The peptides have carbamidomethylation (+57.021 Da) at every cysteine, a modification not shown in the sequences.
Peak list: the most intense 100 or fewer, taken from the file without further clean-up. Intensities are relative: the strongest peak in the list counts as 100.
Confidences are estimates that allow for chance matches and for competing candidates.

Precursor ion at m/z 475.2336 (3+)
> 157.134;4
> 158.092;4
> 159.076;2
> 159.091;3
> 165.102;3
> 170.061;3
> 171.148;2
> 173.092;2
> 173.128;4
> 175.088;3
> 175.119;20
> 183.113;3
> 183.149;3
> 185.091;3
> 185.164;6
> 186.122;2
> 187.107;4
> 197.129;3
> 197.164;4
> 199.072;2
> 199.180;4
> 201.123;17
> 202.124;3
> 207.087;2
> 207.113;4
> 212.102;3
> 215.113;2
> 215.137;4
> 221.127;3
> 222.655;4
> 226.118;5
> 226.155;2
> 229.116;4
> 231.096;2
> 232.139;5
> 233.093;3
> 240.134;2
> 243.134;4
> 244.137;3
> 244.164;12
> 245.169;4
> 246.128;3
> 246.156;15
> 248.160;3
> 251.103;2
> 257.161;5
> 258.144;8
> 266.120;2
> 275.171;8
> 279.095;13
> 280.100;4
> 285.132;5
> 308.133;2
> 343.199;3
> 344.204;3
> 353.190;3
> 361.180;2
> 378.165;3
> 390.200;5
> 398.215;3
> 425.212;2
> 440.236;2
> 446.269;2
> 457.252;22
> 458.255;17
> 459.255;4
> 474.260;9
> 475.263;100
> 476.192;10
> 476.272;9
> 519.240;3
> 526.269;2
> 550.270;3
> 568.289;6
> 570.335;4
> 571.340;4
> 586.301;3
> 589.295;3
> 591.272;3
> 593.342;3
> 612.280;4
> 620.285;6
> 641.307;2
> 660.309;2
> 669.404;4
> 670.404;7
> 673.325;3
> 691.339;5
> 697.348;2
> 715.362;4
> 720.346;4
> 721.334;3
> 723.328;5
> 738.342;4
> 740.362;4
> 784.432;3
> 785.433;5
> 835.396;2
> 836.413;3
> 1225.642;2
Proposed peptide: LFHSTFATEDQK, 90%
Modified residues: none | Mass error: +0.7 ppm | Protein: enoyl-CoA hydratase (paaF, Q1LIJ2) | Location: 230-241 | Protein's organism: Cupriavidus metallidurans | Measured neutral mass: 1422.679 Da
Peaks accounted for:
m/z 275.17: y2
m/z 258.14: y2-NH3
m/z 620.29: y5
m/z 568.29: b5-H2O
m/z 390.20: y3
m/z 691.34: y6
m/z 257.16: y2-H2O
m/z 715.36: b6-H2O
m/z 398.22: b3
m/z 673.33: y6-H2O
m/z 519.24: y4
m/z 586.30: b5
Likely interfering peptide: YDVLPANR (2+, m/z 474.25): y1 175.12, b2 279.10, b3 378.17, y4 457.25, y5 570.34, y6 669.40, y7 784.43

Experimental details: Taxonomy: Cupriavidus metallidurans CH34. Conditions of this sample: medium: Tris-buffered mineral salt medium with sodium gluconate. Protease for the digest: trypsin. Recorded with HCD fragmentation (instrument: Orbitrap Exploris 480).